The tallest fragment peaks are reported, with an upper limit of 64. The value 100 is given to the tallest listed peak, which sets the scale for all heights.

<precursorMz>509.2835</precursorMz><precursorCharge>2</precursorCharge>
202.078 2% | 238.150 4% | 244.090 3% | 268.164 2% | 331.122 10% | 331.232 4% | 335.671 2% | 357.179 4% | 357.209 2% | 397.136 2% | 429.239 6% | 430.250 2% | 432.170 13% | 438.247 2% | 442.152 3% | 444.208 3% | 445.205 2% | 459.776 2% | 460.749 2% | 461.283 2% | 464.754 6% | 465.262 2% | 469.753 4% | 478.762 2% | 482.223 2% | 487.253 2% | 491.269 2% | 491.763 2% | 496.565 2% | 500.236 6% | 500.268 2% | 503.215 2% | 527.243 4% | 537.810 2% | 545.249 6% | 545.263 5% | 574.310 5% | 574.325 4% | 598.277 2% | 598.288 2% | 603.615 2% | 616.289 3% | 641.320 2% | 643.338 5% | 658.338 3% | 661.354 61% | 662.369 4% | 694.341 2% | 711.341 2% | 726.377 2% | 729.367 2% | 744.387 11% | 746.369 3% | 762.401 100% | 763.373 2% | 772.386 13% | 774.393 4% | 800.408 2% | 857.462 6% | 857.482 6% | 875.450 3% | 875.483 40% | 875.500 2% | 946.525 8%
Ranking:
1) AALTSNEIAK | confident
Elemental formula: C43H76N12O16
Monoisotopic mass: 1016.5502 Da
Precursor error: +2.2 ppm
Matched intensity: 67%
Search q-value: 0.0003
Source protein: pyruvate, phosphate dikinase (NEF87_001511, A0ABY6HRP1)
Position in protein: 761-770
Precursor neutral mass: 1016.552 Da
Order not shown by the fragments: N6-E7, A9-K10
Assigned peaks:
* 238.150 = b3-18
* 331.232 = y3
* 357.179 = int NEI
* 357.209 = b4
* 429.239 = y8-18^2
* 432.170 = int TSNE
* 438.247 = y8^2
* 444.208 = int SNEI
* 464.754 = y9-18^2
* 500.268 = p-18^2
* 574.325 = y5
* 643.338 = y6-18
* 661.354 = y6
* 744.387 = y7-18
* 762.401 = y7
* 800.408 = b8
* 857.482 = y8-18
* 875.483 = y8
* 946.525 = y9

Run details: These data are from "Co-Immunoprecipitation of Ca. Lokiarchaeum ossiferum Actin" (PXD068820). Source species: Candidatus Lokiarchaeum ossiferum. Experimental condition: material: formaldehyde-crosslinked cell lysate; treatment: anti-Lokiactin antibody pull-down; extract: immunoprecipitation, on-bead digest. The peptides come from proteins digested with trypsin. For these measurements the instrument was timsTOF HT.